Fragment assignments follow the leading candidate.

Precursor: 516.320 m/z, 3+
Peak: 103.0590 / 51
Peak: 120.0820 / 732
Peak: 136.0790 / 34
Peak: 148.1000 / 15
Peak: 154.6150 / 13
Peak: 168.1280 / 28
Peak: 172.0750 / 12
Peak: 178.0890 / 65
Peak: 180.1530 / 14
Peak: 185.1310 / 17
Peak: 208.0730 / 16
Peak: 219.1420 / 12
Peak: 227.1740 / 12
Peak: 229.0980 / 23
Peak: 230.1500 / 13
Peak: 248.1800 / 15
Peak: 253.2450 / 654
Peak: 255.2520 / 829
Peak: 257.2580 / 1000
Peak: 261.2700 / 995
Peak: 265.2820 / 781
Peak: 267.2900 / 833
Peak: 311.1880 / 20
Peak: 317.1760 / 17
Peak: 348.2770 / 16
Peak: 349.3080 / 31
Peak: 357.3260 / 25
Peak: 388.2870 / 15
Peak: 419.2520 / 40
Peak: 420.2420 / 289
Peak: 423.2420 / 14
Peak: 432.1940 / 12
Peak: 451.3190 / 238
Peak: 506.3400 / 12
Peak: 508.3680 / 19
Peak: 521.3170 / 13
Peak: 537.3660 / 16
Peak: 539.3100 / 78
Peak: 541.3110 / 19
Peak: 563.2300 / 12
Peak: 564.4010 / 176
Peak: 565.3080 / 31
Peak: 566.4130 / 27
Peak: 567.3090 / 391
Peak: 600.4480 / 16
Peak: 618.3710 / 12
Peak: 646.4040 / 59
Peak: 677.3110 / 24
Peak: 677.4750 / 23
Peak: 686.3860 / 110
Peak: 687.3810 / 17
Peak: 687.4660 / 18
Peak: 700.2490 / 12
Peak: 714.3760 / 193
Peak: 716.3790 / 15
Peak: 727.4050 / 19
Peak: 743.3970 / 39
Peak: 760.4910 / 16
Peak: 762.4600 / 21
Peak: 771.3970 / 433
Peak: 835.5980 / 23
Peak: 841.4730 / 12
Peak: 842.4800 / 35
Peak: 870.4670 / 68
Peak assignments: 451.3190: y1, 564.4010: y2, 420.2420: b1, 567.3090: b2, 714.3760: b3, 771.3970: b4, 870.4670: b5, 539.3100: a2, 686.3860: a3, 120.0820: immonium F
Peptide candidates:
1) [TMTpro]-DFFGVILK[TMTpro] [almost certain, 99%]
Modified residues: a TMTpro tag on the N-terminus and a TMTpro tag on K8; Calculated mass: 1545.9416 Da; Matched intensity: 31%; Backbone bonds with an ion: 7 of 7; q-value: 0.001; Measured neutral mass: 1545.938 Da; Order taken from the database: none

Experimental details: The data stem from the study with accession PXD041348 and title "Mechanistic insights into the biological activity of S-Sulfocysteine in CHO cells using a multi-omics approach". Biological source: Cricetulus griseus. Recorded for this sample: run type: fraction series; strain: CHO-K1 GS; material: cells; extract: tryptic peptides, high pH reversed-phase fraction; fraction: fraction 4. For digestion, trypsin was used. Note that the instrument was timsTOF Pro.